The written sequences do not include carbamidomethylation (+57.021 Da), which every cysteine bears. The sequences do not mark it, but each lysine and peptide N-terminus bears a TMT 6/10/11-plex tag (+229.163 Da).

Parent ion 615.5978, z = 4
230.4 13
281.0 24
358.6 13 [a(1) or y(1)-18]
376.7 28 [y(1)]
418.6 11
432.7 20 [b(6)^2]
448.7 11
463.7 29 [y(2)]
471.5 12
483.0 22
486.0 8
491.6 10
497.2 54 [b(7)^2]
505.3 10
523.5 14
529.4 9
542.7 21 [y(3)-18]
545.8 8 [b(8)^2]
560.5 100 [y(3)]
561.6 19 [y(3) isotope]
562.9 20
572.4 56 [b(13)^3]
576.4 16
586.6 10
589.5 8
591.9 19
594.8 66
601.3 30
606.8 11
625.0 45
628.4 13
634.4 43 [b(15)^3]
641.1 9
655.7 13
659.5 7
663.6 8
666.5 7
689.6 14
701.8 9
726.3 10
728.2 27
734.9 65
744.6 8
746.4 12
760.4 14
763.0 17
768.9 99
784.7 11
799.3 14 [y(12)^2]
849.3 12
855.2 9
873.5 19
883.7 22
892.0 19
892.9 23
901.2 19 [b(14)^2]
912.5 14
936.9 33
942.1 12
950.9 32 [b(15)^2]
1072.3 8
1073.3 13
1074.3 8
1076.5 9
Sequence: RPGPPEEPPRELESVPSK, confident, 99%
PTMs: only the fixed ones; Theoretical neutral mass: 2458.3586 Da; Share of listed intensity explained: 33%; Backbone bonds with an ion: 8 of 17; Taxon: Homo sapiens; Order not shown by the fragments: R1-E6, P9-E13

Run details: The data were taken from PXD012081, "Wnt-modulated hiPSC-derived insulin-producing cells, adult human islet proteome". The sample derives from Homo sapiens. Sample details: run type: fraction series; material: hiPSC-derived pancreatic endocrine cells and adult pancreatic islets (mixed in TMT pool); extract: basic pH reversed-phase peptide fraction. Proteins were cut into peptides with trypsin. The mass spectrometer used was Orbitrap Fusion, with CID as the fragmentation method. Fragment masses are of low resolution, good to about 0.5 m/z.